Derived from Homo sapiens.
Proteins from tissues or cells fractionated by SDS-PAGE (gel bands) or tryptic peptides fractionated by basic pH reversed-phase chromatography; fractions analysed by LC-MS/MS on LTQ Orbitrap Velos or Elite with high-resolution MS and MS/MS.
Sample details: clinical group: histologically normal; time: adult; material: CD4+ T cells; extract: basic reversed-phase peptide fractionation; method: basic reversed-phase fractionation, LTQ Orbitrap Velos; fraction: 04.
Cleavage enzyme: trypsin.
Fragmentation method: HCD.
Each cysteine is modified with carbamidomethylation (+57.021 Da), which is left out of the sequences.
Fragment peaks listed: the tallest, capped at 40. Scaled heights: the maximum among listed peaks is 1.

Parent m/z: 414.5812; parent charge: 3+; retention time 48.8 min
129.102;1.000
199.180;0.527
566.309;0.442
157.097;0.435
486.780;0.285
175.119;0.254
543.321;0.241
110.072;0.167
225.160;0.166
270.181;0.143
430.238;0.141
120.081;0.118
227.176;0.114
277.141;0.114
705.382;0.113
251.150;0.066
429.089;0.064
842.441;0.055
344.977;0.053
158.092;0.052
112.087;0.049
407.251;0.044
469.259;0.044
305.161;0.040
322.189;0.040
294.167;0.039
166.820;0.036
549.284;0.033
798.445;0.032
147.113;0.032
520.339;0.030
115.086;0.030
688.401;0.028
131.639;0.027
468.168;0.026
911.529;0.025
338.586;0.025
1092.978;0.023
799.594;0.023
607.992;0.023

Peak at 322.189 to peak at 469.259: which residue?
Taking the difference yields 147.070, in agreement with phenylalanine (F), residue mass 147.068.

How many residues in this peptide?
Peptide length = 9 residues.

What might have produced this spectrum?
[Carbamyl]-LLLHRPFFR
Estimated confidence: 99%

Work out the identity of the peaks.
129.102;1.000 a1
199.180;0.527 internal LL-CO
566.309;0.442 y4
157.097;0.435 b1
486.780;0.285 y7 2+
175.119;0.254 y1
543.321;0.241 y8 2+
110.072;0.167 Imm-H
225.160;0.166 ?
270.181;0.143 b2
430.238;0.141 y6 2+
120.081;0.118 Imm-F
227.176;0.114 internal LL
277.141;0.114 ?
705.382;0.113 y5-NH3
251.150;0.066 internal LH
429.089;0.064 ?
842.441;0.055 y6-NH3
344.977;0.053 ?
158.092;0.052 y1-NH3
112.087;0.049 Imm-R-NH3
407.251;0.044 internal LHR
469.259;0.044 y3
305.161;0.040 y2-NH3
322.189;0.040 y2
294.167;0.039 internal HR
166.820;0.036 ?
549.284;0.033 y4-NH3
798.445;0.032 ?
147.113;0.032 ?
520.339;0.030 internal LLHR
115.086;0.030 ?
688.401;0.028 ?
131.639;0.027 ?
468.168;0.026 ?
911.529;0.025 ?
338.586;0.025 ?
1092.978;0.023 ?
799.594;0.023 ?
607.992;0.023 ?

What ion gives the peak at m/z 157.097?
m/z 157.097 is assigned as b1, that is, the first residue (L), charge 1+.

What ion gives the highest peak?
The ion at m/z 129.102 is a1, corresponding to the first residue (L), charge 1+, minus CO.

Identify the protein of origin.
Dimethyladenosine transferase (DIMT1, Q9UNQ2), residues 141 to 149.